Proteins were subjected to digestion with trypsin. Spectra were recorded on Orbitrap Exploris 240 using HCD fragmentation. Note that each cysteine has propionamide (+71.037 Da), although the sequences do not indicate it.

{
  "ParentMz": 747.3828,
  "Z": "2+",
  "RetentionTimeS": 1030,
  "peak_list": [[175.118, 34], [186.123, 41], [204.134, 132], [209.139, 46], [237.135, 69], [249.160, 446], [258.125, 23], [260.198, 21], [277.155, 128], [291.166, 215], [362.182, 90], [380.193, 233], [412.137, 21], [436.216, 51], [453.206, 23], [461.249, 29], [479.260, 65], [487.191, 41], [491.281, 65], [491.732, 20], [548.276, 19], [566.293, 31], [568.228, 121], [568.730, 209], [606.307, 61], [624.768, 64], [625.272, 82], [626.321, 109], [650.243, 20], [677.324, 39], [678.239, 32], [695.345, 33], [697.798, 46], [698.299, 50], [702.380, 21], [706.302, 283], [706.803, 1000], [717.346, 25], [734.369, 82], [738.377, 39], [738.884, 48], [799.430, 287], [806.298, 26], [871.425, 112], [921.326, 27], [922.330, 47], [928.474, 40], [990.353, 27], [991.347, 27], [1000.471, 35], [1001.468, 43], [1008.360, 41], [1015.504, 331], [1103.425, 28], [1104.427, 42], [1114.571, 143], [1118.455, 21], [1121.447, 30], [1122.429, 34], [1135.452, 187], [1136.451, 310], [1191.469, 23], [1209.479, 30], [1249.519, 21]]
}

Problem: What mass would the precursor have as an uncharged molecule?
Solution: 1492.751 Da, i.e. (m/z − 1.00728) × 2.

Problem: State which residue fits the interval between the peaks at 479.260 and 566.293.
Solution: The spacing comes out at 87.033. That corresponds to serine (S), residue mass 87.032.

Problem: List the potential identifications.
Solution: EIHVSEPPTETVR (prob. 99%)

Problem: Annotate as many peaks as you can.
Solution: 1015.504 y9 | 799.430 y7 | 380.193 b3 | 1114.571 y10 | 871.425 b8-H2O | 626.321 y11++ | 362.182 b3-H2O | 479.260 b4 | 436.216 b8-H2O++ | 738.884 precursor-H2O++ 13C | 928.474 y8 | 738.377 precursor-H2O++ | 677.324 b6-H2O | 175.118 y1 | 566.293 b5 | 461.249 b4-H2O | 453.206 int. HVSE | 702.380 y6 | 548.276 b5-H2O

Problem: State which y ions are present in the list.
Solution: y1, y6, y7, y8, y9, y10 and y11.

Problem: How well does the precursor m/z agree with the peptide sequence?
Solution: Calculated m/z 747.3834 implies an error of -0.8 ppm.

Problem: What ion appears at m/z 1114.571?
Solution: At m/z 1114.571 the ion is y10, which denotes the last 10 residues (VSEPPTETVR), charge 1+.

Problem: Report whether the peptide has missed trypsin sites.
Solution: Missed sites: 0.